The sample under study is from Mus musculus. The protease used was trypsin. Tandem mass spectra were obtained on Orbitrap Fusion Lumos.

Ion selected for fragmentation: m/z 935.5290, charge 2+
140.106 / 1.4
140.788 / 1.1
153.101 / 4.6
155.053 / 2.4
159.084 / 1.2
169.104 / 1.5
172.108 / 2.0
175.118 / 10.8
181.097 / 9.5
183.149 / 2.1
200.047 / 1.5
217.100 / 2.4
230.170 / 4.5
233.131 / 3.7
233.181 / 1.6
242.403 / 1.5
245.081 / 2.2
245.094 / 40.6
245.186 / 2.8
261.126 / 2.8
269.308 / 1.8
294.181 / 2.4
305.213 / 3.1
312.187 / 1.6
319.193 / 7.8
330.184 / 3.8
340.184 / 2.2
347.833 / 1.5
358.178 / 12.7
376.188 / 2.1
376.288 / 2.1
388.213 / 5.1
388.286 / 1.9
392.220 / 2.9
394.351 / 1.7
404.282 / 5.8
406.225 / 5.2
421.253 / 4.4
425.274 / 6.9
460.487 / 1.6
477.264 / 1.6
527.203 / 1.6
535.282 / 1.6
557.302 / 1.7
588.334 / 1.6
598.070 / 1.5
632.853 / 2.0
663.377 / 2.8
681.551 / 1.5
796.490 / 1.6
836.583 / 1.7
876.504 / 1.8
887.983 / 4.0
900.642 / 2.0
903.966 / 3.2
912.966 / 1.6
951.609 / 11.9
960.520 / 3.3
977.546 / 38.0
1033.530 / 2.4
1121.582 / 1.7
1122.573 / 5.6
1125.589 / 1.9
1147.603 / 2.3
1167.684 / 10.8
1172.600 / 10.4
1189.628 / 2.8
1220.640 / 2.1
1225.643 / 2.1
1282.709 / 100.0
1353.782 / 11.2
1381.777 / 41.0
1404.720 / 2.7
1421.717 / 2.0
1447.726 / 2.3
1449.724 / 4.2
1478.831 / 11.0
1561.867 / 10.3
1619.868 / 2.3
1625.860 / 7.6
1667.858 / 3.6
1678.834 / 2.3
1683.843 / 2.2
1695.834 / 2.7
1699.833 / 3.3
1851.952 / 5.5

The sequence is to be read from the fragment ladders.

The precursor at m/z 935.5290 with charge 2+ has a neutral mass of 1869.043 Da.

The b ions, taken from the N-terminus, build up from a proton (1.007):
b1 404.282: +403.275 = V with the terminal +304.21
b2 836.583: +432.301 = K(+304.21)
b3 951.609: +115.026 = D
b5 1167.684: +216.075 = possibly C + L/I, or D + T, or E + S
b6 1282.709: +115.025 = D
b7 1381.777: +99.068 = V
b8 1478.831: +97.054 = P
b9 1625.860: +147.029 = M(+15.99)
Gap from the last b ion to MH+ - H2O: 226.18 = perhaps L/I + L/I

That gives (tmtpro)-VK(tmtpro)D<216.075>DVPM(ox)<226.18>; these steps do not settle the rest.

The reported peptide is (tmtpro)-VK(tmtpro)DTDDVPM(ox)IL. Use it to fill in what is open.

216.075: TD, 216.075 by calculation
226.18: IL, 226.168 by calculation
Total: 1869.041 Da calculated, 1869.043 Da from the precursor.

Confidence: 99%
Assigned peaks: 245.186 [y2+], 392.220 [y3+], 404.282 [b1+], 836.583 [b2+], 951.609 [b3+], 1167.684 [b5+], 1282.709 [b6+], 1381.777 [b7+], 1478.831 [b8+], 1625.860 [b9+], 425.274 [y4-CH4SO+], 632.853 [b6-H2O++], 1561.867 [b9-CH4SO+], 376.288 [a1+], 1353.782 [a7+], 358.178 [int(PM(ox)I)], 305.213 [intact tag]